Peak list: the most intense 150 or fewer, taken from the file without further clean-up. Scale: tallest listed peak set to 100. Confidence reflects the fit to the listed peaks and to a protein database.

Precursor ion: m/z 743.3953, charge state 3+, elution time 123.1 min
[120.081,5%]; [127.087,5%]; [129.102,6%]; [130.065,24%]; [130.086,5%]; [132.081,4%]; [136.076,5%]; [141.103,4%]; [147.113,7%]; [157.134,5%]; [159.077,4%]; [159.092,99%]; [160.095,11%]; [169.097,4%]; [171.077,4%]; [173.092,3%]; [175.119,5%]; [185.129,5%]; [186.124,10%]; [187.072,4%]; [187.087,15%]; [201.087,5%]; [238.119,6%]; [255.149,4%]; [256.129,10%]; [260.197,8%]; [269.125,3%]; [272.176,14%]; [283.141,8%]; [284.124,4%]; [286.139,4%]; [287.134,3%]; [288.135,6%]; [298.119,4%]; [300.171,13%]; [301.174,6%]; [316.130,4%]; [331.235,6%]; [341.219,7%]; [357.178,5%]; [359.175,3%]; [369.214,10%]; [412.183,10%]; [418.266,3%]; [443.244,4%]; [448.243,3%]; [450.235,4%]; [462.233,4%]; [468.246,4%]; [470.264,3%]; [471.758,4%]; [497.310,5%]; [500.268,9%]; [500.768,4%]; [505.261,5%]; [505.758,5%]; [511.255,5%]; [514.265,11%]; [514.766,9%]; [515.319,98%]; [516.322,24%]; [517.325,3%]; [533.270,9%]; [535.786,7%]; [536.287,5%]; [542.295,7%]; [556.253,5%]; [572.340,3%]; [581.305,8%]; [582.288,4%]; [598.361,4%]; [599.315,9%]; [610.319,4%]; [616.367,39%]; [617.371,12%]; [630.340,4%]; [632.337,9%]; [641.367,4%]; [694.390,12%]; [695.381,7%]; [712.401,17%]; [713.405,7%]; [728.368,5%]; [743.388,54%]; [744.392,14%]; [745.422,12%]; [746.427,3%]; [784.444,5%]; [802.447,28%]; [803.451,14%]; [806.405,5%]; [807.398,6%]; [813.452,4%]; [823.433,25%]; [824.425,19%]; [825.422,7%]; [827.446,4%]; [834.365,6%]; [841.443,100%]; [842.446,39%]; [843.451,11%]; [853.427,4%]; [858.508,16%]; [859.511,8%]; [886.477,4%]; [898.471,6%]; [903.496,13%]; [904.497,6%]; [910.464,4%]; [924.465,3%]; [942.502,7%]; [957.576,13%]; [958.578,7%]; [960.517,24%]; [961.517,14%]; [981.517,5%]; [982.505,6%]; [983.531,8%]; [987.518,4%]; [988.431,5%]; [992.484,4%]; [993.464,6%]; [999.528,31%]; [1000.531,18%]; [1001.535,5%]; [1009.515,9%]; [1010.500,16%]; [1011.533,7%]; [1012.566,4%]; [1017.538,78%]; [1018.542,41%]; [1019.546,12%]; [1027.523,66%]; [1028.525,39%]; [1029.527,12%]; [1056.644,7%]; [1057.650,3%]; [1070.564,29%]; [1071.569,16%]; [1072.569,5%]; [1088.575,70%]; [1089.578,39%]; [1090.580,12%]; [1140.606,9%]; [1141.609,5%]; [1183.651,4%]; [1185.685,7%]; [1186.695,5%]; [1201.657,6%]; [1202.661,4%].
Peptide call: (+57.02)-EAVKNLEWIAGGTWTPSALK, probability 65%
Measured neutral mass: 2227.164 Da
Peaks accounted for:
y1+ 147.113
y2+ 260.197
y3+ 331.235
y4+ 418.266
y5+ 515.319
y6+ 616.367
y7+ 802.447
y8+ 903.496
y9+ 960.517
y10+ 1017.538
y11+ 1088.575
y12+ 1201.657
b1+ 187.072
b3+ 357.178
b5+ 599.315
b6+ 712.401
b7+ 841.443
b8+ 1027.523
b8++ 514.265
b9+ 1140.606
y1-H2O+ 129.102
y1-NH3+ 130.086
y5-H2O+ 497.310
y6-H2O+ 598.361
y6-NH3++ 300.171
y7-H2O+ 784.444
y8-H2O++ 443.244
y9-H2O+ 942.502
y9-H2O++ 471.758
y10-H2O+ 999.528
y10-H2O++ 500.268
y11-H2O+ 1070.564
y11-H2O++ 535.786
y12-H2O+ 1183.651
b4-NH3+ 468.246
b5-H2O+ 581.305
b5-NH3+ 582.288
b6-H2O+ 694.390
b7-H2O+ 823.433
b8-H2O+ 1009.515
b8-NH3+ 1010.500
b8-H2O++ 505.261
a1+ 159.077
a7+ 813.452
int(IA-CO) 157.134
int(IA) 185.129
int(PSA-H2O) 238.119
int(PSA) 256.129
int(TPS) 286.139
int(AGGT) 287.134
int(TW) 288.135
int(EW-H2O) 298.119
int(EW) 316.130
int(PSAL) 369.214
int(LEWI) 542.295
immonium W 159.092
immonium W M+1 160.095
y10-H2O++ M+1 500.768
b8-H2O++ M+1 505.758
b8++ M+1 514.766
y5+ M+1 516.322
y5+ M+2 517.325
y11-H2O++ M+1 536.287
y6+ M+1 617.371
b6+ M+1 713.405
y7+ M+1 803.451
b7+ M+1 842.446
b7+ M+2 843.451
y8+ M+1 904.497
y9+ M+1 961.517
y10-H2O+ M+1 1000.531
y10-H2O+ M+2 1001.535
y10+ M+1 1018.542
y10+ M+2 1019.546
b8+ M+1 1028.525
b8+ M+2 1029.527
y11-H2O+ M+1 1071.569
y11-H2O+ M+2 1072.569
y11+ M+1 1089.578
y11+ M+2 1090.580
b9+ M+1 1141.609
y12+ M+1 1202.661

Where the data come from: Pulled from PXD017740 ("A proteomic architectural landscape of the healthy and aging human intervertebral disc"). The sample material stems from Homo sapiens. Recorded for this sample: material: intervertebral disc; extract: 4M guanidine hydrochloride extract, tryptic peptides; fraction: high pH reversed-phase fraction 2. Proteolytic enzyme: trypsin. Mass spectrometer: Orbitrap Fusion Lumos. Fragmentation method: HCD.